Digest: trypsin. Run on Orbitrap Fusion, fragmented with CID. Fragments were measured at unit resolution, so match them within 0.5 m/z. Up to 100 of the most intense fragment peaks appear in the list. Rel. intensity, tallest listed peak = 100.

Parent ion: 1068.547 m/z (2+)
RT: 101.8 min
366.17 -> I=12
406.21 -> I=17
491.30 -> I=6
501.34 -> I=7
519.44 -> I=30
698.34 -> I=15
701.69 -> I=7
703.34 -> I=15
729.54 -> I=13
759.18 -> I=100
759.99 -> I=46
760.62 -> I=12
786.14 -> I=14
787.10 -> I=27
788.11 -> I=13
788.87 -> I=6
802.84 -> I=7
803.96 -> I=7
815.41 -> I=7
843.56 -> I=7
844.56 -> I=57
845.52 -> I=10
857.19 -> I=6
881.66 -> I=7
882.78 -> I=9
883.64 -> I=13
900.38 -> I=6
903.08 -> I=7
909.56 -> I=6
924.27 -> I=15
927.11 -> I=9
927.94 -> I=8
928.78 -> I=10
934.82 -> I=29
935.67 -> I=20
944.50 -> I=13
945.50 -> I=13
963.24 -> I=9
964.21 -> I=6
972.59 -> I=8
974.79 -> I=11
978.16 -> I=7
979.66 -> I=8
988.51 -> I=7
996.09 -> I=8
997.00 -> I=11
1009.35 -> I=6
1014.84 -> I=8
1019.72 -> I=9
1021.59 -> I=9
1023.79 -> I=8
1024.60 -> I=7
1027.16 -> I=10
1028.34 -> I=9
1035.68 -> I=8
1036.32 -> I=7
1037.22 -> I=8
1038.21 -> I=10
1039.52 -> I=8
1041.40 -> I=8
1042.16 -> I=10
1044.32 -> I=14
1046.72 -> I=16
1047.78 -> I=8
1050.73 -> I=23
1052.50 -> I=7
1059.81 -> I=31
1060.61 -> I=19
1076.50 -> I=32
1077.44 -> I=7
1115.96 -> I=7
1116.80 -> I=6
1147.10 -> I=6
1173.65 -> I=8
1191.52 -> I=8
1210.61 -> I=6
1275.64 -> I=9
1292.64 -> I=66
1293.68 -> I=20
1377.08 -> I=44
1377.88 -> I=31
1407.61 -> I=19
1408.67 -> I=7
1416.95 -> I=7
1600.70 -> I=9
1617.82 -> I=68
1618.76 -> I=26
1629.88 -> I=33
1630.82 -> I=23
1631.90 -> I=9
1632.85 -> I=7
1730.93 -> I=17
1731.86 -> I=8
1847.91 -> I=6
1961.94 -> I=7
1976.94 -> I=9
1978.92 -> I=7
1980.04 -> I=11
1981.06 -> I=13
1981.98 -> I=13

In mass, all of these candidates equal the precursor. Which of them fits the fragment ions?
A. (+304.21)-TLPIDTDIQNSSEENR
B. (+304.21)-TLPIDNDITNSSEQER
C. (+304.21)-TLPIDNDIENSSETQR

Candidate A, (+304.21)-TLPIDTDIQNSSEENR. How many b and y ions match? 17 for A, 10 for B and 10 for C.

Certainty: confident
Peak assignments:
m/z 1076.50: y9
m/z 1191.52: y10
m/z 1292.64: y11
m/z 1407.61: y12
m/z 1617.82: y14
m/z 1730.93: y15
m/z 406.21: b1
m/z 519.44: b2
m/z 729.54: b4
m/z 844.56: b5
m/z 1060.61: b7
m/z 1173.65: b8
m/z 1847.91: b14
m/z 1961.94: b15
m/z 703.34: y6-H2O
m/z 1275.64: y11-NH3
m/z 1600.70: y14-NH3
m/z 501.34: b2-H2O
m/z 491.30: a2
m/z 701.69: a4
m/z 1059.81: parent-H2O^2
m/z 845.52: b5+i
m/z 1077.44: y9+i
m/z 1293.68: y11+i
m/z 1408.67: y12+i
m/z 1618.76: y14+i
m/z 1731.86: y15+i